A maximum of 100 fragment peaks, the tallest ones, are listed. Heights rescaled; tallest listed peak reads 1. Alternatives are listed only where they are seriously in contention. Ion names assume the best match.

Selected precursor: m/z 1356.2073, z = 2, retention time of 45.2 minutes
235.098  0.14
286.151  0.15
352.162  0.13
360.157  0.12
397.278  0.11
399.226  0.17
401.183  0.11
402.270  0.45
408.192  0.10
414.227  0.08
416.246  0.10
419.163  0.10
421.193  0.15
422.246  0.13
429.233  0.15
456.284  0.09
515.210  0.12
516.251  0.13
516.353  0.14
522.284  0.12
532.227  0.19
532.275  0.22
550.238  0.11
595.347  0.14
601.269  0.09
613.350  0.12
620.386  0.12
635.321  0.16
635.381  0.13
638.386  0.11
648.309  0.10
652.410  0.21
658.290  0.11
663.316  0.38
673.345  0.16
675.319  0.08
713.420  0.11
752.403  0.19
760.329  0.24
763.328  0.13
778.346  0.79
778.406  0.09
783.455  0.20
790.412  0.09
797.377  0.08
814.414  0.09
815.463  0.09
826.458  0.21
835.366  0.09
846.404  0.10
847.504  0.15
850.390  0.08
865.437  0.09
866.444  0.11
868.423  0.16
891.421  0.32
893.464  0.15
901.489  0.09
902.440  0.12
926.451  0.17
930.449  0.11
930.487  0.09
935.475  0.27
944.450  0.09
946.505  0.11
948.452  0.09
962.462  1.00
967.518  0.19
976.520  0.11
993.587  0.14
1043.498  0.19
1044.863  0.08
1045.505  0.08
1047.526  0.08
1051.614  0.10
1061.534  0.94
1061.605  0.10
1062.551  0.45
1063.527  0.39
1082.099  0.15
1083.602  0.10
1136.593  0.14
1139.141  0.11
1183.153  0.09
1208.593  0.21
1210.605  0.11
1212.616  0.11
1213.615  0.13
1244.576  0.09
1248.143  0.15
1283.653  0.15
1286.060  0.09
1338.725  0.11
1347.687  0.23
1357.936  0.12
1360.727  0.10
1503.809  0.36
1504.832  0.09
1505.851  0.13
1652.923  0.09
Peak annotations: 402.27: y4; 652.41: y6; 783.46: y7; 993.59: y9; 1503.81: y15; 752.40: y15++; 967.52: y19++; 550.24: b5; 663.32: b6; 778.35: b7; 891.42: b8; 962.46: b9; 1061.53: b10; 1208.59: b11; 635.38: y6-NH3; 532.23: b5-H2O; 760.33: b7-H2O; 944.45: b9-H2O; 235.10: a2; 635.32: a6; 1347.69: prec-NH3++; 429.23: internal SLLD
Best candidate: MMSSLLDLAVFPGNQGGPLMHIIAAK
P(correct): 0.90
Modifications: none
Elemental formula: C121H199N31O33S3
Monoisotopic mass: 2710.4009 Da
Precursor mass error: -0.3 ppm
Neutral mass: 2710.400 Da

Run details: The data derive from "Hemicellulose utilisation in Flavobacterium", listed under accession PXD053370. The material is from Flavobacterium sp. F52. Sample details: strain: DSM2064 (UW101); material: whole cells; medium: minimal A medium with xyloglucan. Enzyme: trypsin. Tandem mass spectra were obtained on Orbitrap Fusion.